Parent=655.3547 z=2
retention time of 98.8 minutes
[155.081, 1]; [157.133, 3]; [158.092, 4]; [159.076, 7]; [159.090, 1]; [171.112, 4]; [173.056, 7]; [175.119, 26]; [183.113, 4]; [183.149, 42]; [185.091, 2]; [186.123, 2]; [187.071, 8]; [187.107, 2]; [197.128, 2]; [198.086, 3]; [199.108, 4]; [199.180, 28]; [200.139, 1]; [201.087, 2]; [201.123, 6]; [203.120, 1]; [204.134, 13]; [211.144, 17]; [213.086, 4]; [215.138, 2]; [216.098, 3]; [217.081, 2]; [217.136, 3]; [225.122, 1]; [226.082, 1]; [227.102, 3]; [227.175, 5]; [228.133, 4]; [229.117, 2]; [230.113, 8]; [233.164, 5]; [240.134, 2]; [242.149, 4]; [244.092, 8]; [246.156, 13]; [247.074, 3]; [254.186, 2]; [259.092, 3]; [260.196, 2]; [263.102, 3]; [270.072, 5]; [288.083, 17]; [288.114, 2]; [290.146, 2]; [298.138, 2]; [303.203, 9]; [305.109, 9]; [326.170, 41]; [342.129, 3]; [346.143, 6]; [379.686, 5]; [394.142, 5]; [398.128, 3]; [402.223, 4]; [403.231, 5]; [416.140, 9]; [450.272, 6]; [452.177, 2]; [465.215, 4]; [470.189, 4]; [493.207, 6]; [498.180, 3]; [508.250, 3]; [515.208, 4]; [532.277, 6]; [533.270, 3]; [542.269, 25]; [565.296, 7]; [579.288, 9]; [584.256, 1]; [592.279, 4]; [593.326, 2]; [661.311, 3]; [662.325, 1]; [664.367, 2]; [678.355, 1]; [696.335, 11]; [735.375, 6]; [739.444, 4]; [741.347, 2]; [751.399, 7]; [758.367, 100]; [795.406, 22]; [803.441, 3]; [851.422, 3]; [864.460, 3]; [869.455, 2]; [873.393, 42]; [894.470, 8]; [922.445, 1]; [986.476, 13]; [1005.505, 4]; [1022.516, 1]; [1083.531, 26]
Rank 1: LIPLDPEELDR
Estimated probability: 99%
Calculated monoisotopic mass: 1308.6925 Da; Error: +1.8 ppm; Explained intensity: 45%; Cleavages seen: 9 of 10; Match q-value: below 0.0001
What each peak is:
y1 175.119
y2 290.146
y3 403.231
y4 532.277
y5 661.311
y6 758.367
y6(2+) 379.686
y7 873.393
y8 986.476
y9 1083.531
y9(2+) 542.269
b2 227.175
y1-NH3 158.092
y6-NH3 741.347
y9-H2O(2+) 533.270
a2 199.180
internal-PLD 326.170
internal-DPE 342.129
internal-PEELD 584.256
Probably mixed in: DGDQVVMDFVGK/2 at m/z 655.31, with b2 173.056, y2 204.134, b3 288.083, y3 303.203, b4 416.140, y4 450.272, b5 515.208, y5 565.296, y6 696.335, y7 795.406, y8 894.470

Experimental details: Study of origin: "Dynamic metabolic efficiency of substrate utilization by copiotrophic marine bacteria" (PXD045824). The study's record names Alteromonas macleodii and Ruegeria pomeroyi DSS-3. Sample conditions: strain: DSS-3; material: cells; medium: acetate. The enzyme used for digestion was trypsin. Source instrument: Orbitrap Fusion.